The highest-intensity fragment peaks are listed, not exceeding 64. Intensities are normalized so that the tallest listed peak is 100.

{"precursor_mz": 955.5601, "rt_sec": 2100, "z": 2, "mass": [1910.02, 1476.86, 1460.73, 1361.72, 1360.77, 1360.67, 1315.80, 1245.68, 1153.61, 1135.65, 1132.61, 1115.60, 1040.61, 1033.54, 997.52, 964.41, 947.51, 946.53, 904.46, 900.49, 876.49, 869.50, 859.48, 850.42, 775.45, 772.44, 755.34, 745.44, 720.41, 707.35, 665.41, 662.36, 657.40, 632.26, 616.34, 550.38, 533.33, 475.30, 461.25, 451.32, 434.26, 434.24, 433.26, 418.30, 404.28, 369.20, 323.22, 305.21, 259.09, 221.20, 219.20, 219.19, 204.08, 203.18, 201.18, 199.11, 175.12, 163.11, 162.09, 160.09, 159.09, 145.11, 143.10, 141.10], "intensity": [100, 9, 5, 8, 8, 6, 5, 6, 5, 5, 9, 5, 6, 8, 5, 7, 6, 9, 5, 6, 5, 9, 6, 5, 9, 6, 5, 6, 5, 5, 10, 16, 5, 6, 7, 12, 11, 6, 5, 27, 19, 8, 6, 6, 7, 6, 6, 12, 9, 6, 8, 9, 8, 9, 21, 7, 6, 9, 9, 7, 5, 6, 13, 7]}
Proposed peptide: [iTRAQ8plex]-EVEIEEVIDVK[iTRAQ8plex]
Probability: 0.99
Alternative assignments: none
Modifications: an iTRAQ 8-plex tag on the N-terminus and an iTRAQ 8-plex tag on K11
Monoisotopic mass: 1909.0869 Da
Matched intensity: 27%
Neutral mass: 1909.106 Da
Labelled peaks: 451.32 = y1 | 434.26 = b1 | 662.36 = b3 | 305.21 = intact tag | 533.33 = b2 | 665.41 = y3 | 1476.86 = y10 | 946.53 = precursor-18^2 | 775.45 = b4 | 1132.61 = b7 | 1033.54 = b6 | 1360.77 = y9-17 | 1245.68 = b8 | 1135.65 = y7

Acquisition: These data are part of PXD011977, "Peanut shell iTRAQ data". The origin of the sample is Arachis hypogaea. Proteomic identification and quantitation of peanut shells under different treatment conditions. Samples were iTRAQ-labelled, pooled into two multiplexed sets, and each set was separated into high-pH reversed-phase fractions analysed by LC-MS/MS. Proteolysis: trypsin. The mass spectrometer used for acquisition was TripleTOF 5600.